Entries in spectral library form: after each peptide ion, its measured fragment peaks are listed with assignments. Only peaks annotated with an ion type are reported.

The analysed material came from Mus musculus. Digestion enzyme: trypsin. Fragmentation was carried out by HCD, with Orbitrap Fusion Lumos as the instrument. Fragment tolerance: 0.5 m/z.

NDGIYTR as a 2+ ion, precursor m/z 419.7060
136.1(28.3) imm. Y
157.1(24.5) y1-H2O
175.1(29.4) y1
202.1(15.8) a2
213.1(10.3) b2-NH3
230.1(28.2) b2
258.2(7.6) y2-H2O
259.2(16.3) a3 or y2-NH3
276.2(20.8) y2
287.1(11.7) b3
422.2(11.5) y3-NH3
439.2(100.0) y3
440.2(24.5) y3 isotope
552.3(18.4) y4
609.3(58.0) y5
610.3(14.6) y5 isotope
724.4(19.9) y6
725.4(7.0) y6 isotope
How sure: confident, 99%

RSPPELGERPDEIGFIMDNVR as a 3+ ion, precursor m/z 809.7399
157.1(19.4) y1-H2O
175.2(18.4) y1
227.2(18.0) b2-NH3
244.2(25.6) b2
388.2(40.0) y3
512.1(43.3) b9 2+ or b14 3+
567.3(19.6) b5
617.7(72.1) b11 2+
682.4(20.9) b12 2+
728.8(18.4) y19 3+
739.1(20.3) b13 2+
804.2(100.0) precursor-H2O 3+
841.0(33.9) b15 2+
894.4(23.4) y7
897.7(31.6) b16 2+
931.2(29.2) y16 2+
951.6(31.0) y8
963.4(23.2) b17 2+
1005.5(15.0) b9-NH3
1020.9(91.9) b18 2+
1044.5(17.2) y18 2+
1077.7(19.6) b19 2+
1093.0(62.4) y19 2+
1136.0(25.6) y20 2+
1193.7(30.8) y10
1405.8(14.2) y12
How sure: confident, 99%

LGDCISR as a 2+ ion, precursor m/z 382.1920
143.2(16.4) a2
157.1(7.0) y1-H2O
158.1(9.5) y1-NH3
171.2(18.7) b2
175.1(29.3) y1
262.1(10.8) y2
286.2(11.8) b3
375.2(8.9) y3
478.3(47.6) y4
479.2(16.8) y4 isotope
593.3(32.2) y5
594.3(13.3) y5 isotope
632.3(7.7) y6-H2O
650.3(100.0) y6
651.3(39.8) y6 isotope
How sure: confident, 99%

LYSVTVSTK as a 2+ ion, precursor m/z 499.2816
129.2(17.4) y1-H2O
136.2(100.0) imm. Y
147.2(16.2) y1
231.2(12.4) y2-NH3
248.3(11.5) y2
249.2(98.3) a2
277.2(19.1) b2
335.2(30.7) y3
346.2(6.2) b3-H2O
434.2(14.8) y4
535.3(21.3) y5
536.3(5.7) y5 isotope
634.4(12.1) y6
703.4(7.6) y7-H2O
721.4(97.8) y7
722.4(42.3) y7 isotope
866.5(7.5) y8-H2O
884.5(22.7) y8
885.5(10.6) y8 isotope
How sure: confident, 99%

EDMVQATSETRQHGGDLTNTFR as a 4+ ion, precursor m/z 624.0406
175.1(12.6) y1
217.2(15.1) a2
245.1(37.7) b2
358.1(35.3) b3-H2O
376.2(13.7) b3
457.2(14.4) b4-H2O
537.3(22.8) y4
573.9(28.8) y15 3+
631.3(80.5) y17 3+
638.3(28.1) y5
639.5(13.8) y5 isotope
674.0(24.5) y18 3+
701.5(14.8) y12 2+
707.0(17.2) y19 3+
751.6(48.2) y13 2+ or y6
816.7(23.9) y14 2+
860.1(73.1) y15 2+
910.7(91.9) y16 2+
923.5(17.3) y8
946.2(100.0) y17 2+
980.5(35.4) y9
981.5(27.9) y9 isotope
1010.3(26.9) y18 2+
How sure: confident, 99%